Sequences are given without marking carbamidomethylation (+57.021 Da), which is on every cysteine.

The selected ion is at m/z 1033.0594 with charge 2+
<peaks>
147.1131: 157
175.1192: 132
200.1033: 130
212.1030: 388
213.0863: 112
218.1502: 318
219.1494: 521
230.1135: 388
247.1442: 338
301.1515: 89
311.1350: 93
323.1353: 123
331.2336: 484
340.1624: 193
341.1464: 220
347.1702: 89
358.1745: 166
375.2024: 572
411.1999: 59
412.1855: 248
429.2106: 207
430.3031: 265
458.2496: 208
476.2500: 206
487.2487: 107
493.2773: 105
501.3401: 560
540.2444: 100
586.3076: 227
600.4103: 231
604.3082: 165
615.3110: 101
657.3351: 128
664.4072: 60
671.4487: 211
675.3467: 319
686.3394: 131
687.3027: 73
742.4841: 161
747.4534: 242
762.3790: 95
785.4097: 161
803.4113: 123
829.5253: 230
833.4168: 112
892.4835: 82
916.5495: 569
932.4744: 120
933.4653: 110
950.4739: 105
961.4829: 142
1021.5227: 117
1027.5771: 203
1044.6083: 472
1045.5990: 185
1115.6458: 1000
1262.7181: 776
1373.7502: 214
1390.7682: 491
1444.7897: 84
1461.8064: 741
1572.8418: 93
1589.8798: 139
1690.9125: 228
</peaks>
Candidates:
1) FVQTQAQFAQSSAAVAVIAK, probability 0.99
Modifications: none
Chemical formula: C93H149N25O28
Calculated mass: 2064.1004 Da
Precursor mass error: +1.9 ppm
Cleavages seen: 18 of 19
Source protein: Polysaccharide chain length determinant N-terminal domain-containing protein (FRAAL6249, Q0RCF3)
Fragment annotation: y1 147.1131, int. QA 200.1033, int. QT-H2O 212.1030, y2 218.1502, a2 219.1494, int. QT 230.1135, b2 247.1442, int. TQA 301.1515, y3 331.2336, int. AQF 347.1702, b3-NH3 358.1745, b3 375.2024, int. QTQA 429.2106, y4 430.3031, b4 476.2500, y5 501.3401, y6 600.4103, b5 604.3082, b6-H2O 657.3351, y7 671.4487, b6 675.3467, y8 742.4841, b7 803.4113, y9 829.5253, y10 916.5495, b8-H2O 932.4744, b8 950.4739, b9 1021.5227, y11-NH3 1027.5771, y11 1044.6083, y12 1115.6458, y13 1262.7181, y14-NH3 1373.7502, y14 1390.7682, y15-NH3 1444.7897, y15 1461.8064, y16-NH3 1572.8418, y16 1589.8798, y17 1690.9125

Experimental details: The sample originates from Frankia alni ACN14a. The digest was prepared with trypsin. What were the spectra measured on? Q Exactive.